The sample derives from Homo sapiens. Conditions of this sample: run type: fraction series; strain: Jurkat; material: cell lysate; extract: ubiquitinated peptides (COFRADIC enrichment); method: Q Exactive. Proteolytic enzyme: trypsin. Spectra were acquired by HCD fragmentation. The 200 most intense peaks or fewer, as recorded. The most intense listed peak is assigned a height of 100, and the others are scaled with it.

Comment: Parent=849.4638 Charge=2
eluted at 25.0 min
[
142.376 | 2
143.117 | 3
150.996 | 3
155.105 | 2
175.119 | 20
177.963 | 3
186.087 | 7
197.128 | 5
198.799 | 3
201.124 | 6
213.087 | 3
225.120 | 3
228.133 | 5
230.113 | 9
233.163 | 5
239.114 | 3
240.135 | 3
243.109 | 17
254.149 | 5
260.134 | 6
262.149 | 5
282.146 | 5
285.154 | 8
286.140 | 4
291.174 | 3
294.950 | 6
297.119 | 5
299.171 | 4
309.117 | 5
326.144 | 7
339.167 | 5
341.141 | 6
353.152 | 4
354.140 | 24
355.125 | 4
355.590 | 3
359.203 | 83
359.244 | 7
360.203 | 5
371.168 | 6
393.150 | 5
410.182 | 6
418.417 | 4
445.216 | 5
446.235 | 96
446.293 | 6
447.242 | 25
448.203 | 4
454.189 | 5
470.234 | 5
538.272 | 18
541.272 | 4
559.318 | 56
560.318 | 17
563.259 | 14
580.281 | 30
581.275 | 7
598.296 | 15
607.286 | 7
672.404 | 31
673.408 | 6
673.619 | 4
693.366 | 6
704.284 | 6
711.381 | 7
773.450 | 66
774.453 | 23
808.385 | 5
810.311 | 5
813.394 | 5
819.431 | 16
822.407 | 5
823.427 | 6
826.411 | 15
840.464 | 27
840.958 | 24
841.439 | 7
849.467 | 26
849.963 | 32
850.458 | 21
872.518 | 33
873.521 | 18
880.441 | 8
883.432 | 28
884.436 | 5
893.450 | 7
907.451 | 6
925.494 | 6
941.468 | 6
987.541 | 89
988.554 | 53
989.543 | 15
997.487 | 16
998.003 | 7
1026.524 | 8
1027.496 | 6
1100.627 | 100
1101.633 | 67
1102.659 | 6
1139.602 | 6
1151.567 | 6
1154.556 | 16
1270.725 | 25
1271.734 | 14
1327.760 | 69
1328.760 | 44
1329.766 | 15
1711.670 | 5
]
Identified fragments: 1100.63 = y10, 446.24 = y4, 987.54 = y9, 359.20 = y3, 1327.76 = y12, 1101.63 = y10 M+1, 773.45 = y7, 559.32 = y5, 1328.76 = y12 M+1, 872.52 = y8, 849.96 = prec^2+ M+1, 672.40 = y6, 580.28 = b7-H2O, 840.46 = prec-H2O^2+, 849.47 = prec^2+, 447.24 = y4 M+1, 1270.73 = y11, 354.14 = b5-NH3, 840.96 = prec-H2O^2+ M+1, 774.45 = y7 M+1, 850.46 = prec^2+ M+2, 175.12 = y1, 873.52 = y8 M+1, 560.32 = y5 M+1, 243.11 = b4, 1329.77 = y12 M+2, 826.41 = b9, 598.30 = b7, 1271.73 = y11 M+1, 1026.52 = b11, 711.38 = b8, 186.09 = b3, 581.28 = b7-NH3, 693.37 = b8-H2O, 673.41 = y6 M+1, 371.17 = b5, 410.18 = b6-H2O, 1139.60 = b12, 907.45 = b10-H2O, 201.12 = int(VT), 360.20 = y3 M+1, 808.39 = b9-H2O, 228.13 = int(GK(+42.01)), 262.15 = y2, 353.15 = b5-H2O, 143.12 = imm(K(ac))
Candidate: GAGGQGK(+42.01)LDVTILSPSR, near certain, 99%
Modified residues: acetylation on K7; Formula: C72H124N22O25; Share of listed intensity explained: 73%; From protein: Filamin-B (FLNB, O75369); Location: 970-986